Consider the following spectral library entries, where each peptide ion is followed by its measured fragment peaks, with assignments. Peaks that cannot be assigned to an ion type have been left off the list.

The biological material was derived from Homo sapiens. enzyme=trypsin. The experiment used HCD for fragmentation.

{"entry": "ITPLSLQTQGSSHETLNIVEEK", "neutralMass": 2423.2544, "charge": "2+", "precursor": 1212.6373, "moz": [129.103,147.113,183.149,211.144,215.139,258.145,276.155,280.164,294.182,298.176,312.192,387.187,405.196,411.261,494.300,504.266,512.310,539.317,607.376,617.350,640.362,731.393,844.469,891.931,900.440,945.517,956.982,1000.500,1074.566,1096.554,1097.054,1105.568,1298.665,1385.688,1442.714,1553.743,1671.820,1782.847,1799.873,1920.991], "I": [19.2,18.2,25.7,29.9,15.5,16.9,24.5,23.7,17.0,45.4,17.5,34.7,31.8,13.5,19.4,61.9,7.9,23.4,14.9,18.4,7.3,29.4,15.5,15.7,14.3,25.0,16.4,23.0,19.3,16.4,27.1,100.0,13.1,14.8,49.4,18.5,47.2,21.7,23.8,6.9], "label": ["y1-H2O","y1","int(PL-CO)","int(PL)","b2","y2-H2O","y2","int(PLS-H2O)","b3-H2O","int(PLS)","b3","y3-H2O","y3","int(PLSL)","b5-H2O","y4","b5","int(PLSLQ)","b6-H2O","y5","int(PLSLQT)","y6","y7","y16-NH3^2+","y16^2+","y8","y17^2+","y18^2+","y9","y20-H2O^2+","y20-NH3^2+","y20^2+","y11","y12","y13","y14-NH3","y15","y16-NH3","y16","b18"]}
Estimated confidence: 0.99

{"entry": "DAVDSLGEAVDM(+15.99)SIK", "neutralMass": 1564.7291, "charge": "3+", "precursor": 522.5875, "moz": [129.103,130.087,143.119,147.114,159.077,171.114,173.129,187.072,201.124,203.067,215.104,258.110,258.146,260.198,263.071,284.126,286.140,298.141,300.157,302.135,316.151,332.092,347.230,350.104,354.685,373.174,401.169,430.268,470.190,488.202,494.268,545.297,583.276,601.285,609.294,640.296,644.365,658.307,708.363,715.402,779.400,787.349,844.439,901.466,908.441,947.457,965.464], "I": [4.9,7.6,21.7,16.1,74.4,12.4,13.8,81.3,5.9,12.0,15.2,9.5,6.1,7.7,8.5,10.9,22.7,17.5,5.9,15.5,4.6,8.3,16.9,5.9,9.9,7.4,8.9,15.5,9.8,16.9,25.6,41.0,8.0,6.6,100.0,4.5,32.1,9.6,60.4,28.8,48.9,9.2,4.6,17.4,9.5,4.3,30.4], "label": ["y1-H2O","y1-NH3","int(AV-CO)","y1","a2","int(AV)","int(SL-CO)","b2","int(SL)","int(DS)","int(VD)","int(GEA)","a3","y2","int(DM(+15.99))","int(VDS-H2O)","b3","int(DSL-H2O)","int(LGE)","int(VDS)","int(DSL)","int(DM(+15.99)S-H2O)","y3","int(DM(+15.99)S)","y6^2+","a4","b4","y4-CH4SO","b5-H2O","b5","y4","y5-CH4SO","b6-H2O","b6","y5","b7-H2O","y6-CH4SO","b7","y6","y7-CH4SO","y7","b8","y8-CH4SO","y9-CH4SO","y8","y9-H2O","y9"]}
Estimated confidence: 0.99

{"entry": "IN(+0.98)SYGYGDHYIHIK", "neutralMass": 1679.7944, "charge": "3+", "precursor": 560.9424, "moz": [110.073,129.104,130.088,136.077,147.114,175.073,193.100,203.067,221.095,223.109,223.158,229.120,251.105,251.153,260.199,397.262,405.741,414.219,491.769,510.346,573.298,573.799,601.804,602.308,673.407,683.342,726.857,775.365,784.371,810.468,982.523,1171.475,1172.479,1202.600], "I": [60.5,41.8,23.0,100.0,36.5,4.0,7.2,3.9,3.7,16.4,10.1,10.8,9.2,28.2,24.0,17.8,4.6,7.1,5.2,9.5,9.3,11.0,16.9,18.5,9.5,10.1,13.0,9.8,19.0,11.7,21.6,3.9,4.4,7.8], "label": ["Imm-H","y1-H2O","y1-NH3","Imm-Y","y1","int(N(+0.98)S-CO)","int(YG-CO)","int(N(+0.98)S)","int(YG)","int(SY-CO)","int(IH-CO)","b2","int(SY)","int(IH)","y2","y3","y6^2+","int(HYI)","y8^2+","y4","y9^2+","y9^2+ isotope","y10^2+","y10^2+ isotope","y5","y11^2+","y12^2+","y13-H2O^2+","y13^2+","y6","y8","b10","b10 isotope","y10"]}
Estimated confidence: 0.99

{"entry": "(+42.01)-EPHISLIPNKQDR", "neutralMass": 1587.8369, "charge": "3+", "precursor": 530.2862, "moz": [110.071,175.119,212.103,223.156,243.145,251.150,290.146,330.675,340.199,370.688,379.201,401.178,418.205,468.256,546.300,578.293,583.284,606.289,643.316,660.343,691.378,701.363,719.373,739.385,740.369,757.396,832.457], "I": [10.7,18.2,6.0,1.7,1.5,1.8,3.1,3.0,3.1,5.8,22.6,2.0,10.0,1.8,12.1,6.4,3.6,84.0,5.5,20.0,10.4,1.6,44.1,2.0,13.0,100.0,2.5], "label": ["Imm-H","y1","int(PN)","int(HI-CO)","int(NK)","int(HI)","y2","y5^2+","int(PNK)","y6-NH3^2+","y6^2+","y3-NH3","y3","int(PNKQ)","y4","a5","int(PNKQD)","b5","y5-NH3","y5","a6","b6-H2O","b6","y6-H2O","y6-NH3","y6","b7"]}
Estimated confidence: 0.99

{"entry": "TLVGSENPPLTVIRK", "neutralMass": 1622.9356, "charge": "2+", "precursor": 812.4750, "moz": [129.103,130.086,147.113,187.144,212.103,215.139,303.214,416.300,462.304,569.295,616.414,705.407,826.550,923.604,1037.646,1166.684,1253.709,1293.714,1310.746,1409.801], "I": [29.6,6.9,14.5,58.3,3.9,72.7,3.9,4.2,15.9,3.8,7.9,11.8,23.9,100.0,32.4,10.3,11.3,4.4,43.8,15.7], "label": ["y1-H2O","y1-NH3","y1","a2","int(NP)","b2","y2","y3","y8^2+","b6-H2O","y5","y13^2+","y7","y8","y9","y10","y11","y12-NH3","y12","y13"]}
Estimated confidence: 0.99